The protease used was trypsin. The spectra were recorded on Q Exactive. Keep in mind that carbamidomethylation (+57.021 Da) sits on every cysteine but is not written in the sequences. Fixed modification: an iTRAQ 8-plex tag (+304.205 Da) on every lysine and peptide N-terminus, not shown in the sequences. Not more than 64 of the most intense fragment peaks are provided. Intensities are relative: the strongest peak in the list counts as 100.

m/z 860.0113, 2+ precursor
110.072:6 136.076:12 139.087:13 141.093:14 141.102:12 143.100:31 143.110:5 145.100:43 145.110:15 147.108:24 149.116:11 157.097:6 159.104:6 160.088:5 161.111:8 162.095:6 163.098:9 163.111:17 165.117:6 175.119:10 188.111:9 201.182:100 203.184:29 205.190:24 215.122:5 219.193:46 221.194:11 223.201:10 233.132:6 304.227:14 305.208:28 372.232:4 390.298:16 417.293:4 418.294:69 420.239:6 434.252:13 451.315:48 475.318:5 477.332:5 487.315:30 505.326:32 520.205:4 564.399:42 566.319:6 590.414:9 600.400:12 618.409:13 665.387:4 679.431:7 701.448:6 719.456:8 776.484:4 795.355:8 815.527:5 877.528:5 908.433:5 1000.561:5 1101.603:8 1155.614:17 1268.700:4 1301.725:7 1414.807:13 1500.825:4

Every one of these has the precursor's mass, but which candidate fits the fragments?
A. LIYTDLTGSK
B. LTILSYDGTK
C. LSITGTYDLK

(C)

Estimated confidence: 0.99
Annotated peaks:
ion	m/z
y1	451.315
y2	564.399
y3	679.431
y6	1000.561
y7	1101.603
y9	1301.725
b1	418.294
b2	505.326
b3	618.409
b4	719.456
b5	776.484
b6	877.528
b8	1155.614
b9	1268.700
b2-H2O	487.315
b3-H2O	600.400
b4-H2O	701.448
a1	390.298
a2	477.332
a3	590.414
imm(Y)	136.076
whole tag	305.208